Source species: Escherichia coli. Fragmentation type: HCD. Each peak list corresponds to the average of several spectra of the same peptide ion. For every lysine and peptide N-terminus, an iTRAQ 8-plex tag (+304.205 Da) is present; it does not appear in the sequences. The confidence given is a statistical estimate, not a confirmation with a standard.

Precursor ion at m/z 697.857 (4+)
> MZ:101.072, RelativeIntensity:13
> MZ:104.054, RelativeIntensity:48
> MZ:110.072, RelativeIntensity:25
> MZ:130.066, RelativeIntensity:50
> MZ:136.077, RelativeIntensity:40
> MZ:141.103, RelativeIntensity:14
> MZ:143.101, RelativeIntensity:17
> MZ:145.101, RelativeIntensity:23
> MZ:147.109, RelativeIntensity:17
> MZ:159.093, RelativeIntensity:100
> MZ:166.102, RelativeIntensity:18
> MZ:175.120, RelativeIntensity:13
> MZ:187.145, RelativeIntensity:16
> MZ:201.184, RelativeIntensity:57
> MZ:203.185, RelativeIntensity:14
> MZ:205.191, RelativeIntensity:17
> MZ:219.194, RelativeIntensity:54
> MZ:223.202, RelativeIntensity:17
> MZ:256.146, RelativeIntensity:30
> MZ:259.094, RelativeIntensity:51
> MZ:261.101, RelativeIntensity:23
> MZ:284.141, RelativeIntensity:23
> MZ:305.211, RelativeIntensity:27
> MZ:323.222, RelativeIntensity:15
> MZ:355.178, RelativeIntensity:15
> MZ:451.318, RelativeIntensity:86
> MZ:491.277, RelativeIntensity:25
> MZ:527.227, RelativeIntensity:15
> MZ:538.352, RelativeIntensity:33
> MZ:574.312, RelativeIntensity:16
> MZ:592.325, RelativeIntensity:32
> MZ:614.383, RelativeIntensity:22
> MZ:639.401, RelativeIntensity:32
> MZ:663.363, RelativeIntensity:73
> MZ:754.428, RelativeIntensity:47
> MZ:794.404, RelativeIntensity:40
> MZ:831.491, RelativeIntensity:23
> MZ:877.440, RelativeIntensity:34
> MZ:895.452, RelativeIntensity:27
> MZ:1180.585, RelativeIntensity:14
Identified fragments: y1 +K (451.318), y2 +S (538.352), y3 +T (639.401), y4 +D (754.428), b2 +GE (491.277), b3 +T (592.325), b4 +A (663.363), b5 +M (794.404), b6 +T (895.452), b9 +IN(+0.98)G (1180.585), b3-H2O (574.312), b6-H2O (877.440), internal PW-CO (256.146), internal PW (284.141), internal PWA (355.178), immonium M (104.054), immonium W (159.093), tag ion (305.211)
Candidates: {"GETAMTIN(+0.98)GPWAWSNIDTSK": "fairly high"}
Molecular formula: C109[13C]14H190N30[15N]2O39S | Monoisotopic mass: 2787.3999 Da | Matched intensity: 56% | Cleavages seen: 10 of 19 | Protein's organism: Escherichia coli